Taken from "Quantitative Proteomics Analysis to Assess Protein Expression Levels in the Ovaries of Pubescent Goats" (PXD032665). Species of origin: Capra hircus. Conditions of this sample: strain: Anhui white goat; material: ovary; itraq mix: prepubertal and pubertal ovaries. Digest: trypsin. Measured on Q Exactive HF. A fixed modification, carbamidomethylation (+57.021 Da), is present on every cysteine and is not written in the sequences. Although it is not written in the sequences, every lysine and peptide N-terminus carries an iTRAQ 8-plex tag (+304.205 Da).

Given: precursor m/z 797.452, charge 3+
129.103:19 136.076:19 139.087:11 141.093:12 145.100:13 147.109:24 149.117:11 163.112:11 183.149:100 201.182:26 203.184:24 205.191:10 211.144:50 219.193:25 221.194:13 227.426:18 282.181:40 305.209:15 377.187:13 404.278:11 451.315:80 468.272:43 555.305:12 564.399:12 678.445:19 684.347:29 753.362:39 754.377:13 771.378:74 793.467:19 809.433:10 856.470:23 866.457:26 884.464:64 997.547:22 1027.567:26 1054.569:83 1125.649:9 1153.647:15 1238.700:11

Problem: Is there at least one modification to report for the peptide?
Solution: No.

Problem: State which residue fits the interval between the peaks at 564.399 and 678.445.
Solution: Observed 114.046, residue mass 114.043, matched to asparagine (N).

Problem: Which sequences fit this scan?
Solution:
- YSESLLGVPIAYDNIK	confident

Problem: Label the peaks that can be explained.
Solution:
136.076  imm(Y)
183.149  int(PI-CO)
211.144  int(PI)
282.181  int(PIA)
305.209  whole tag
451.315  y1
468.272  b1
555.305  b2
564.399  y2
678.445  y3
684.347  b3
753.362  b4-H2O
771.378  b4
793.467  y4
856.470  a5
866.457  b5-H2O
884.464  b5
997.547  b6
1027.567  y6
1054.569  b7
1153.647  b8